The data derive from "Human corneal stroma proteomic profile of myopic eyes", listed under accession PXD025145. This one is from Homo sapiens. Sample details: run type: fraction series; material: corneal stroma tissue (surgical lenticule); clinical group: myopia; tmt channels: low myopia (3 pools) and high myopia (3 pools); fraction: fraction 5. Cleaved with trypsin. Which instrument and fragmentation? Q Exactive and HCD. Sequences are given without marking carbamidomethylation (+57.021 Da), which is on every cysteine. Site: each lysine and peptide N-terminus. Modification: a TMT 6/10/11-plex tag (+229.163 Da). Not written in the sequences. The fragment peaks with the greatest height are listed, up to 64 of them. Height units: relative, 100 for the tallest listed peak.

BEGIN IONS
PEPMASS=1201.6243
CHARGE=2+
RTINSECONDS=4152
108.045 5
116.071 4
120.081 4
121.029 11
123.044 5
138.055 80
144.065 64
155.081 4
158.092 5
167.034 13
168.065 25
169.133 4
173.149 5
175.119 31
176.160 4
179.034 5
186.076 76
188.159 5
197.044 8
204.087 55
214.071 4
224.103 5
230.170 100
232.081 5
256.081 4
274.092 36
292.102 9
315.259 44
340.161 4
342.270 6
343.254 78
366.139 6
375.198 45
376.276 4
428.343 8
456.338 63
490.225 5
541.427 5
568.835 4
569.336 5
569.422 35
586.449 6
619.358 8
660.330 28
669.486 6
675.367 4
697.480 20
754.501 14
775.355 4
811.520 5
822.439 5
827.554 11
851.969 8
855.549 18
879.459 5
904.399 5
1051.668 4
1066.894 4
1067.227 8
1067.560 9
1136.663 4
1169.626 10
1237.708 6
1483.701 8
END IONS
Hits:
#1 ILLQGTPVAQM(ox)TEDAVDAER	confident
Modified residues: oxidation on M11 | Mass error: -0.9 ppm | Protein: Complement C3 (C3, P01024) | Protein positions: 980-999 | Taxon: Homo sapiens | Measured neutral mass: 2401.234 Da
Labelled peaks:
y1-NH3: 158.092
y1: 175.119
intact tag: 230.170
a1: 315.259
b1: 343.254
y3: 375.198
a2: 428.343
b2: 456.338
y4: 490.225
a3: 541.427
b3: 569.422
y6: 660.330
a4: 669.486
b4: 697.480
b5: 754.501
y7: 775.355
a6: 827.554
b6: 855.549
y8: 904.399
b8: 1051.668
p-CH4SO²⁺: 1169.626
y14-CH4SO: 1483.701